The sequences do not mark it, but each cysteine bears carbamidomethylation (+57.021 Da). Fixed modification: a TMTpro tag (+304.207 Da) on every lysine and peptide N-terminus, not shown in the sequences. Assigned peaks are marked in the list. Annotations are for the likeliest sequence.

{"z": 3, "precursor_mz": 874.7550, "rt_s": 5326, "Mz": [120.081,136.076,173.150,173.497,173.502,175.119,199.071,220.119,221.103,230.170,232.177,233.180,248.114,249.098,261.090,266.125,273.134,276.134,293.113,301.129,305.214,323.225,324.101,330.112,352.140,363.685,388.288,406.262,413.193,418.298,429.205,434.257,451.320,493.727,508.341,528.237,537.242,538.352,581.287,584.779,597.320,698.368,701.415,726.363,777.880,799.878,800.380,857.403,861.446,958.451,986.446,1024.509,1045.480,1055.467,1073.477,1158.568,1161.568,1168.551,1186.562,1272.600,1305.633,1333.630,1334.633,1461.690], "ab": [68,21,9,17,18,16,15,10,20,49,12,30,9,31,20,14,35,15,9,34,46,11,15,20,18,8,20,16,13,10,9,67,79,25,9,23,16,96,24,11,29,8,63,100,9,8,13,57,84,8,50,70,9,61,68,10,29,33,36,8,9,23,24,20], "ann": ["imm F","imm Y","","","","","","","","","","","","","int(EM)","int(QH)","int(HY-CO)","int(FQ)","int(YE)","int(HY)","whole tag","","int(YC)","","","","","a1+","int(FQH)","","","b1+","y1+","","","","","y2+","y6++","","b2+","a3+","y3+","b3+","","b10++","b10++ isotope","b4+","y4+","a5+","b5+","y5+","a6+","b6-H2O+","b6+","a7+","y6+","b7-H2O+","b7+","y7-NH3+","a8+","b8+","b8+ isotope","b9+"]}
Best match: EYEMESLFQHYCYSK (0.99)
Error: +0.2 ppm
Share of listed intensity explained: 77%
Cleavages seen: 14 of 14
Protein's organism: Rattus norvegicus
Measured neutral mass: 2621.243 Da
Residues whose order the peaks leave open: none

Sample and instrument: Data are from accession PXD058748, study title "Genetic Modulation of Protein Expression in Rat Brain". The sample was taken from Rattus norvegicus. Recorded for this sample: material: whole brain. Protein digestion was performed with trypsin. Acquired on Orbitrap Fusion with HCD.